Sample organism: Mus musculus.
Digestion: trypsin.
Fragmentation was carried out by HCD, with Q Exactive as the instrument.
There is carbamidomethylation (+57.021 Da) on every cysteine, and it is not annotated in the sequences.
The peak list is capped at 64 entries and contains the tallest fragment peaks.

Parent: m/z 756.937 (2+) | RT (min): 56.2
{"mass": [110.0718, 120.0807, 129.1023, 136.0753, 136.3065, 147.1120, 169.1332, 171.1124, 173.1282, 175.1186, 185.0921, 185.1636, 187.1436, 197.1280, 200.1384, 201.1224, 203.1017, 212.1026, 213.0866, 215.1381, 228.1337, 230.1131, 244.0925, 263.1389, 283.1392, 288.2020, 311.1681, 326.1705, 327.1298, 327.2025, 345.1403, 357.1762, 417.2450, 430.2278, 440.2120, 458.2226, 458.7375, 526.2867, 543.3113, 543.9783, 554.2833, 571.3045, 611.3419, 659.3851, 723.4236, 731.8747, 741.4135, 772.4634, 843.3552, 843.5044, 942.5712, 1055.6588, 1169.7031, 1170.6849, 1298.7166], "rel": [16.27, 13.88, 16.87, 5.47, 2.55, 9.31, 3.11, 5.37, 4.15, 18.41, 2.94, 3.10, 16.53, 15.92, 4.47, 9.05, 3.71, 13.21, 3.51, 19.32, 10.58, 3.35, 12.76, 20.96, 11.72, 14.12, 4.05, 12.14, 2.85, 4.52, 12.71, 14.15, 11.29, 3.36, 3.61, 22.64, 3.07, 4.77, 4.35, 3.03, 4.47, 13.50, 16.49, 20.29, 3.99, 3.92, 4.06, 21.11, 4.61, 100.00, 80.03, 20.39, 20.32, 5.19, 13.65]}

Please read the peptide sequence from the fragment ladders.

The precursor, m/z 756.937 with charge state 2+, has neutral mass 1511.859 Da.

y ladder, starting at 19.018 for water plus a proton, read from the C-terminus:
y1 175.1186: +156.1008 = R
y2 288.2020: +113.0834 = L/I
y3 417.2450: +129.0430 = E
y 659.3851: +242.1401 = maybe E + L/I, or K + N; order not shown
y 772.4634: +113.0783 = L/I
y 843.5044: +71.0410 = A
y 942.5712: +99.0668 = V
y 1055.6588: +113.0876 = L/I
y 1169.7031: +114.0443 = N
Last y ion to MH+: 343.16 = residues left unassigned

b ions in order from the N-terminus, measured from a proton (1.007):
b2 215.1381: +214.1308 = maybe L/I + T; order not shown
b4 458.2226: +243.0845 = maybe D + Q, or E + N, or G + W; order not shown
b5 571.3045: +113.0819 = L/I
b7 741.4135: +170.1090 = maybe A + V, or G + L/I; order not shown

From b 215.1381, y 1169.7031 and the neutral mass: 129.03 = E

Partial sequence: <gap 214.1308>ENLVAL<gap 242.1401>ELR. Read L as L or I.

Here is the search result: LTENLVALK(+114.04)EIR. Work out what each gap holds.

- LT: calculated 214.132, observed 214.1308
- K(+114.04): calculated 242.138, observed 242.1401
Whole peptide: calculated 1511.867 Da, measured 1511.859.

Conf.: 99%
Ions assigned: 175.1186 -> y1 | 288.2020 -> y2 | 417.2450 -> y3 | 659.3851 -> y4 | 772.4634 -> y5 | 843.5044 -> y6 | 942.5712 -> y7 | 1055.6588 -> y8 | 1169.7031 -> y9 | 215.1381 -> b2 | 458.2226 -> b4 | 571.3045 -> b5 | 741.4135 -> b7 | 197.1280 -> b2-H2O | 326.1705 -> b3-H2O | 440.2120 -> b4-H2O | 554.2833 -> b5-NH3 | 187.1436 -> a2 | 430.2278 -> a4 | 543.3113 -> a5 | 171.1124 -> internal-VA | 200.1384 -> internal-NL-CO | 228.1337 -> internal-NL | 244.0925 -> internal-EN | 327.1298 -> internal-TEN-H2O | 327.2025 -> internal-NLV | 345.1403 -> internal-TEN | 357.1762 -> internal-ENL